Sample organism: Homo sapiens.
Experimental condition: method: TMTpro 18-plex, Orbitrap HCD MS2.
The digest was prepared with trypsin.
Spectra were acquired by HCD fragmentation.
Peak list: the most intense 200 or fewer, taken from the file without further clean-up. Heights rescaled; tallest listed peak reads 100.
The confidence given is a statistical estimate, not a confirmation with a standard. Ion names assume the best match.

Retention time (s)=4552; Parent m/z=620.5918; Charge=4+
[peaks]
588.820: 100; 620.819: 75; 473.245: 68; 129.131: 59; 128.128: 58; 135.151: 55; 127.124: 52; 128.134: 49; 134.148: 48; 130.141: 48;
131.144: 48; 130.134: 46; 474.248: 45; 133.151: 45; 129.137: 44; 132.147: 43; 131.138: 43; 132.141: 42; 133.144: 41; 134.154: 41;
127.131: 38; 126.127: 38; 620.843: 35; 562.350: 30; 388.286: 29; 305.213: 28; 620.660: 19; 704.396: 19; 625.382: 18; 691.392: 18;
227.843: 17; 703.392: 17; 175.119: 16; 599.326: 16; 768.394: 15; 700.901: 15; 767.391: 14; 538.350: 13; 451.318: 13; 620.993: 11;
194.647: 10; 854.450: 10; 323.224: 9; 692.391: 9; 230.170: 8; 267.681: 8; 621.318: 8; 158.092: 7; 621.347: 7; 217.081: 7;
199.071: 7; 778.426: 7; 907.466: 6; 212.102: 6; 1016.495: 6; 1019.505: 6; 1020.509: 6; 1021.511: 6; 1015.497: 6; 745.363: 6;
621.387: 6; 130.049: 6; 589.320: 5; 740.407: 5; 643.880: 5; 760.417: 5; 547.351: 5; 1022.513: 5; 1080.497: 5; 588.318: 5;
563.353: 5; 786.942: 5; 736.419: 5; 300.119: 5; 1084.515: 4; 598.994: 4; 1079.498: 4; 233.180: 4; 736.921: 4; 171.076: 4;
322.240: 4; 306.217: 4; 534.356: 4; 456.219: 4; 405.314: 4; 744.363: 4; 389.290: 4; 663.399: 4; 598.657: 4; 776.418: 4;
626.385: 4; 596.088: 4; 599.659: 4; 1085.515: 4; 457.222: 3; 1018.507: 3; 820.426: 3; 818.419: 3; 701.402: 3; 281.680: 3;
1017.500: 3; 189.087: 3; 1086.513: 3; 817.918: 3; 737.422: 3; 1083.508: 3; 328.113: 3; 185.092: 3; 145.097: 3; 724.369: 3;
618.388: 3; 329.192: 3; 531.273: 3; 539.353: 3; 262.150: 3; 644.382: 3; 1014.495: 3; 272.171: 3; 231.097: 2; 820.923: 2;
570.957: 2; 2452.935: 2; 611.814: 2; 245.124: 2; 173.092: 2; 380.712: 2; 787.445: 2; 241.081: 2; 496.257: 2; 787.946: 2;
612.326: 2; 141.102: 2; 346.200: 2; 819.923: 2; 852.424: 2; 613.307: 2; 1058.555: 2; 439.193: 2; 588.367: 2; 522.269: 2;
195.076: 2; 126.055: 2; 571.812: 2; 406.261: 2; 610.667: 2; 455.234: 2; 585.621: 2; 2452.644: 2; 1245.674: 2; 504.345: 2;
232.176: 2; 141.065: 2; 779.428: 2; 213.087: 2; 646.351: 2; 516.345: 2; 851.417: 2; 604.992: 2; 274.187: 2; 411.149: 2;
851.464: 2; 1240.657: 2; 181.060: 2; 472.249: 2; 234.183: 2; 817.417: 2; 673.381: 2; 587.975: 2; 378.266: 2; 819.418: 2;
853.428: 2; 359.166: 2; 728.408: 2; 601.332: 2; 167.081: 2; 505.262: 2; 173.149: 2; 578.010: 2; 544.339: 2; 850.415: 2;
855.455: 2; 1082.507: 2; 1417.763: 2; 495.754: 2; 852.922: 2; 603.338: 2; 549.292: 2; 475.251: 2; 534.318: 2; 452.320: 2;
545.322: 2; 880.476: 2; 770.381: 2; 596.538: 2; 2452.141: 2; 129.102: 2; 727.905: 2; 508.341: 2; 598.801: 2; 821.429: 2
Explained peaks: 126.127 -> reporter ion, 127.124 -> reporter ion, 127.131 -> reporter ion, 128.128 -> reporter ion, 128.134 -> reporter ion, 129.131 -> reporter ion, 129.137 -> reporter ion, 130.134 -> reporter ion, 130.141 -> reporter ion, 131.138 -> reporter ion, 131.144 -> reporter ion, 132.141 -> reporter ion, 132.147 -> reporter ion, 133.144 -> reporter ion, 133.151 -> reporter ion, 134.148 -> reporter ion, 134.154 -> reporter ion, 135.151 -> reporter ion, 281.680 -> b2 2+, 305.213 -> whole tag, 306.217 -> whole tag isotope, 346.200 -> b3 2+, 380.712 -> b4-H2O 2+, 405.314 -> a1, 451.318 -> y1, 452.320 -> y1 isotope, 495.754 -> b6-H2O 2+, 531.273 -> b7-H2O 2+, 534.356 -> a2, 538.350 -> y2, 539.353 -> y2 isotope, 544.339 -> b2-H2O, 545.322 -> b2-NH3, 562.350 -> b2, 563.353 -> b2 isotope, 618.388 -> internal ANK[TMTpro], 625.382 -> y3, 626.385 -> y3 isotope, 643.880 -> y6 2+, 644.382 -> y6 2+ isotope, 663.399 -> a3, 673.381 -> b3-H2O, 691.392 -> b3, 692.391 -> b3 isotope, 700.901 -> y7 2+, 701.402 -> y7 2+ isotope, 727.905 -> y8-NH3 2+, 728.408 -> y8-NH3 2+ isotope, 736.419 -> y8 2+, 736.921 -> y8 2+ isotope, 737.422 -> y8 2+ 2nd isotope, 740.407 -> y4, 760.417 -> b4-H2O, 776.418 -> internal NK[TMTpro]ND, 778.426 -> b4, 779.428 -> b4 isotope, 786.942 -> y9 2+, 787.445 -> y9 2+ isotope, 787.946 -> y9 2+ 2nd isotope, 851.464 -> y10 2+, 854.450 -> y5, 855.455 -> y5 isotope, 907.466 -> b5
What it could be: {"K[TMTpro]EESETANK[TMTpro]NDSSK[TMTpro]": "99%"}
PTMs: a TMTpro tag on K1, a TMTpro tag on K9 and a TMTpro tag on K14; Monoisotopic mass: 2478.3383 Da; Mass error: -0.1 ppm; Share of listed intensity explained: 55%; Bonds covered: 12 of 13; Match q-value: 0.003; Protein: DNA topoisomerase 2-beta (TOP2B, Q02880); Organism: Homo sapiens